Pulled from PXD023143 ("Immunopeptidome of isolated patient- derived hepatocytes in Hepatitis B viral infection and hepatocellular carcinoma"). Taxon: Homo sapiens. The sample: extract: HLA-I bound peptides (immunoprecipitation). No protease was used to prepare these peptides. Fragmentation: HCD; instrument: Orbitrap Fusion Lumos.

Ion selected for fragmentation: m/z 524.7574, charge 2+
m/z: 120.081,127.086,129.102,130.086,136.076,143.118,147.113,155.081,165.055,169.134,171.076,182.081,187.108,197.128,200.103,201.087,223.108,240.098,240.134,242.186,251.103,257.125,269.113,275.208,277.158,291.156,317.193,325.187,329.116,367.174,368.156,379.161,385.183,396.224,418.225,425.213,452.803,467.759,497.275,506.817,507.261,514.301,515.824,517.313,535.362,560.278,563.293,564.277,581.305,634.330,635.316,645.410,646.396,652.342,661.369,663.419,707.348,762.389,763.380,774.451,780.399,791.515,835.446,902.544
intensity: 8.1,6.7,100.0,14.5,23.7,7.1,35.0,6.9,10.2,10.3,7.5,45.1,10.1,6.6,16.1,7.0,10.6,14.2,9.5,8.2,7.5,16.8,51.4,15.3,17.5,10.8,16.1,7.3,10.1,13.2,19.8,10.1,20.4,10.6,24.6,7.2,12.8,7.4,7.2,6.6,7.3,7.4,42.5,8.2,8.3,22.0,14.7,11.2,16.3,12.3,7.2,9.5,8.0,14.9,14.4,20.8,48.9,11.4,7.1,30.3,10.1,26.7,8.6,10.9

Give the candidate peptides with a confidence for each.
QQQPVAQSY [confident, 99%]

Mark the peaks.
- y1, 182.081
- y2, 269.113
- b2, 257.125
- b3, 385.183
- b5, 581.305
- b6, 652.342
- b7, 780.399
- y2-H2O, 251.103
- y3-H2O, 379.161
- b2-NH3, 240.098
- b3-H2O, 367.174
- b3-NH3, 368.156
- b5-H2O, 563.293
- b5-NH3, 564.277
- b6-H2O, 634.330
- b6-NH3, 635.316
- b7-H2O, 762.389
- b7-NH3, 763.380
- internal QPV, 325.187
- internal QPVA, 396.224
- immonium Y, 136.076